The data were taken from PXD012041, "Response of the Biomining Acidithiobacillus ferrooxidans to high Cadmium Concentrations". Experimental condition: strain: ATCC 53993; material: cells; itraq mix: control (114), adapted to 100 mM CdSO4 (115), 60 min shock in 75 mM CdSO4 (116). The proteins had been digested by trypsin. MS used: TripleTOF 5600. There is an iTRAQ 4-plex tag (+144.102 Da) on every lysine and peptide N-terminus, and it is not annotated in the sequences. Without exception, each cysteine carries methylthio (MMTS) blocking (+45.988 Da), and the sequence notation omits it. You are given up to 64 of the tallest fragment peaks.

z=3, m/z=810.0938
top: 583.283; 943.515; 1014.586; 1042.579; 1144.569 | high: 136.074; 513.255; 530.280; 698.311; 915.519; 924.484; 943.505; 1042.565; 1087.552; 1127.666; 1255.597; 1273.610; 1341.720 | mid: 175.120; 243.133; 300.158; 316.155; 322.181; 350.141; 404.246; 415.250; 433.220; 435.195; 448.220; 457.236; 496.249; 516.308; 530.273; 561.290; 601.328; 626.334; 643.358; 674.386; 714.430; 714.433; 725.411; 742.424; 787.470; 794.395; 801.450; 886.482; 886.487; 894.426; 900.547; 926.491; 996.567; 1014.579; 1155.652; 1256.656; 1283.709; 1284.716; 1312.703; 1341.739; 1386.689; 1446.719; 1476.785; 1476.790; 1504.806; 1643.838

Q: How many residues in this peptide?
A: Peptide length = 21 residues.

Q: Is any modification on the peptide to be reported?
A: None.

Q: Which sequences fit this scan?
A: NRDIVSGGVLEGYILDSYSAR, secure, 99%

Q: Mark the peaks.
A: {"y(5)": 583.28, "y(10)": 1144.57, "b(9)": 1042.58, "b(8)": 943.51, "y(8)": 924.48, "y(6)": 698.31, "y(11)": 1273.61, "b(12)": 1341.72, "a(10)": 1127.67, "y(9)": 1087.55, "y(11)-H2O": 1255.60, "b(3)": 530.28, "imm(Y)": 136.07, "b(3)-NH3": 513.26, "y(12)": 1386.69, "a(13)": 1476.79, "a(9)": 1014.58, "b(4)-NH3": 626.33, "b(5)": 742.42, "b(2)": 415.25, "b(11)": 1284.72, "b(8)-NH3": 926.49, "b(7)": 886.49, "b(10)": 1155.65, "y(4)": 496.25, "a(5)": 714.43, "b(4)": 643.36, "y(1)": 175.12, "b(5)-NH3": 725.41, "b(13)": 1504.81, "b(4)^2+": 322.18, "int(LE)": 243.13}

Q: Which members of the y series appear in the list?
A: y1, y4, y5, y6, y8, y9, y10, y11 and y12.